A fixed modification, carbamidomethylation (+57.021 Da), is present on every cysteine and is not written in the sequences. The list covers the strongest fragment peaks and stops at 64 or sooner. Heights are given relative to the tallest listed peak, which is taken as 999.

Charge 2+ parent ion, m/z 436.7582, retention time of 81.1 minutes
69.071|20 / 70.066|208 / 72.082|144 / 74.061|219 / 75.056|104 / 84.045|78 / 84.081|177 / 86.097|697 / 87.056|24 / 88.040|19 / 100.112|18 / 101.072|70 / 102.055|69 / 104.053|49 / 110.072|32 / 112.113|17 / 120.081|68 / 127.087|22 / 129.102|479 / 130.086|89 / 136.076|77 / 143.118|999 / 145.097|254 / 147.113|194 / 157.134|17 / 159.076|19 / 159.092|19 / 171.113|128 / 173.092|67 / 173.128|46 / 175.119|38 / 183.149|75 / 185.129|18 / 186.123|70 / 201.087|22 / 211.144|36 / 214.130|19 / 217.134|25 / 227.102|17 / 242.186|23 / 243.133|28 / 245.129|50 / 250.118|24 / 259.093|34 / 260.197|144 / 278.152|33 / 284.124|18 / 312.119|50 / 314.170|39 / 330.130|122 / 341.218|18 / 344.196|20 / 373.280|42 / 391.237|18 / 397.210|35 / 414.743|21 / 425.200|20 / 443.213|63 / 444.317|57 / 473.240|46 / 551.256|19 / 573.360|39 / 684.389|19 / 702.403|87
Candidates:
1) GIEEALLK	fairly confident, 90%
2) GLEEAIIK	doubtful, 5%
Mass alone cannot separate the I and L versions.
Modified residues: none
Molecular formula: C39H69N9O13
Theoretical neutral mass: 871.5015 Da
Error: +0.4 ppm
Intensity explained: 65%
Bonds covered: 6 of 7
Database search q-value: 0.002
Order not fixed by the main ion series: G1-I2
Peak assignments, taking the likeliest candidate: 143.118 = a(2), 86.097 = imm. L/I, 129.102 = y(1)-H2O, 147.113 = y(1), 84.081 = imm. K-NH3, 260.197 = y(2), 171.113 = b(2), 330.130 = internal EEA, 130.086 = y(1)-NH3, 702.403 = y(6), 84.045 = imm. E-H2O, 102.055 = imm. E, 173.092 = internal EA-CO, 443.213 = internal IEEA, 444.317 = y(4), 312.119 = internal EEA-H2O, 373.280 = y(3), 573.360 = y(5), 314.170 = internal EAL, 259.093 = internal EE, 243.133 = internal IE, 242.186 = y(2)-H2O, 201.087 = internal EA, 684.389 = y(6)-H2O, 185.129 = internal AL, 157.134 = internal AL-CO

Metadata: The biological source of the sample is Glycine max. Conditions of this sample: material: leaf; setting: growth chamber, vermiculite; time: 28 days after planting. For digestion, trypsin was used. MS/MS acquired on Q Exactive HF.